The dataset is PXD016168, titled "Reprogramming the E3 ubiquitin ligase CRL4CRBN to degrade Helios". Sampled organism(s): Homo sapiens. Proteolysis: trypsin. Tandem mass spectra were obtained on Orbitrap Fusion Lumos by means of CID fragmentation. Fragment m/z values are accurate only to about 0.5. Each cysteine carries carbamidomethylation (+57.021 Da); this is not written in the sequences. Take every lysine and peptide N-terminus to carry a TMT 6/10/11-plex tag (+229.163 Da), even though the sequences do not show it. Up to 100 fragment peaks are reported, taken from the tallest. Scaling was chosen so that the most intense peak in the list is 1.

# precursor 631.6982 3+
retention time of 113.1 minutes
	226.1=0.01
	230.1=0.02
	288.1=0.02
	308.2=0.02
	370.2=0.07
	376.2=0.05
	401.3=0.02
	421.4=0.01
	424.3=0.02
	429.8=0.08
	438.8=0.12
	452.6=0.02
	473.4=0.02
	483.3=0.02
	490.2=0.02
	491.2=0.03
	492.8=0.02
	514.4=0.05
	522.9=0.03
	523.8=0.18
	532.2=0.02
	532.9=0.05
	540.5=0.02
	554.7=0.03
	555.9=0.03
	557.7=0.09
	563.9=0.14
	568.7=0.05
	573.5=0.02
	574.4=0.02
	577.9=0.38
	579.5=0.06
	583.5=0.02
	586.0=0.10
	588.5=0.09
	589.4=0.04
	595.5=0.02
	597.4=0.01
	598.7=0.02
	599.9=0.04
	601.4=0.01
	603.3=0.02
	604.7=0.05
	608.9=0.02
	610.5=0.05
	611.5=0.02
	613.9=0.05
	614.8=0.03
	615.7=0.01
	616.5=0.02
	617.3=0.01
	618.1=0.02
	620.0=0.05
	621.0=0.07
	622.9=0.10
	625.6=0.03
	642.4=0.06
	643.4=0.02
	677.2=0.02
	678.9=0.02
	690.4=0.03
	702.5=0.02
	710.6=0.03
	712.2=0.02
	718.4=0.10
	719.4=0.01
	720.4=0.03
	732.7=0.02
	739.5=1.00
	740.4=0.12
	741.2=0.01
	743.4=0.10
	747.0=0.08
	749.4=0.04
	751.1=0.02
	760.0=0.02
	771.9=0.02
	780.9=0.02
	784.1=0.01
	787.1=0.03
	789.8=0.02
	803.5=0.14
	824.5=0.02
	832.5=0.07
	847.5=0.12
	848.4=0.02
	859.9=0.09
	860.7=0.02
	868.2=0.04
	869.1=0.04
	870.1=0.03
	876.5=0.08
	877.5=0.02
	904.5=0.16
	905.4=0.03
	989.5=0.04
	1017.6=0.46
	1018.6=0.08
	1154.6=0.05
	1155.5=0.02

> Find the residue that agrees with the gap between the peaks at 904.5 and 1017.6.
The separation is 113.1, consistent with leucine or isoleucine (L/I) at residue mass 113.1.

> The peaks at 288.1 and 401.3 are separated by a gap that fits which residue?
Gap: 113.2 | Match: leucine or isoleucine (L/I) | Residue mass: 113.1

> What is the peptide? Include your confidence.
PYVEEGLHPQIIIR
Est. probability: 90%
Next best: QQTMELGHHILK - 5%

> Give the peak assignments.
y2 (288.1) | y3 (401.3) | y4 (514.4) | y5 (642.4) | y6 (739.5) | y6 2+ (370.2) | y7 (876.5) | y7 2+ (438.8) | y8 (989.5) | y9 2+ (523.8) | y10 2+ (588.5) | y12 2+ (702.5) | b2 (490.2) | b4 (718.4) | b5 (847.5) | b6 (904.5) | b7 (1017.6) | b8 (1154.6) | b8 2+ (577.9) | b11 2+ (747.0) | b12 2+ (803.5) | b13 2+ (859.9) | y5 M+1 (643.4) | b4 M+1 (719.4) | y6 M+1 (740.4) | b5 M+1 (848.4) | y7 M+1 (877.5) | b6 M+1 (905.4) | b7 M+1 (1018.6) | b8 M+1 (1155.5)